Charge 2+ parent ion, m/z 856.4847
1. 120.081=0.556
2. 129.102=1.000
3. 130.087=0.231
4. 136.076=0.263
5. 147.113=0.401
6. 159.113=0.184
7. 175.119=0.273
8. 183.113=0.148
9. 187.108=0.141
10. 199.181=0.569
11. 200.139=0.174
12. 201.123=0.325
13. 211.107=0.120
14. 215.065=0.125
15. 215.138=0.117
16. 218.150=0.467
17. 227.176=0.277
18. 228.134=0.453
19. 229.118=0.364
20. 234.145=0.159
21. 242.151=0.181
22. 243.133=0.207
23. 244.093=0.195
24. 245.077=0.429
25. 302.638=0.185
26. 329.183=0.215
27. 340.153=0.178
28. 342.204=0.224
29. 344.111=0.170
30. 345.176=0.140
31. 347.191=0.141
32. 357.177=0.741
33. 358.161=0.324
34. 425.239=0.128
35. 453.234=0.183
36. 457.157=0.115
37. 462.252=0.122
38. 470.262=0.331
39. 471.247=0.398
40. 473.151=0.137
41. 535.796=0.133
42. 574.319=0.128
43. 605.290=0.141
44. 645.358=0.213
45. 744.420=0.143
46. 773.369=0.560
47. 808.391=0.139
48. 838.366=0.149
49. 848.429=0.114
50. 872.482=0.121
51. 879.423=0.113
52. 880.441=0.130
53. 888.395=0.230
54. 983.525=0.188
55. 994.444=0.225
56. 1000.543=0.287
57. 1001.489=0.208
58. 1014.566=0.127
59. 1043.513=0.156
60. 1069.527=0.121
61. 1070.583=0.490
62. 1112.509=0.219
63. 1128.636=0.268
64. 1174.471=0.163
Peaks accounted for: y1 at 147.11 | y2 at 218.15 | y3 at 347.19 | y5 at 574.32 | y6 at 645.36 | y7 at 744.42 | y8 at 872.48 | y9 at 1000.54 | y10 at 1128.64 | b2 at 227.18 | b3 at 342.20 | b4 at 471.25 | y1-H2O at 129.10 | y1-NH3 at 130.09 | y2-H2O at 200.14 | y2-NH3 at 201.12 | y3-H2O at 329.18 | y9-NH3 at 983.53 | b4-H2O at 453.23 | a2 at 199.18 | int(IDE-H2O) at 340.15 | int(NLE) at 357.18 | int(IDE) at 358.16
Proposed sequence: LIDELKQQVANLEAK
Probability: 99%
Alternatives: nothing close
PTMs: none; Molecular formula: C75H130N20O25; Error: +1.9 ppm; Matched intensity: 45%

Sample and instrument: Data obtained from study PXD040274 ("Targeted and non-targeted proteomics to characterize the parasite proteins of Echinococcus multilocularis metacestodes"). Species: Echinococcus multilocularis. Experimental condition: material: metacestode vesicle tissue; method: nanoLC C18, Q Exactive, data-dependent label-free. The digesting enzyme was trypsin. The experiment used HCD for fragmentation.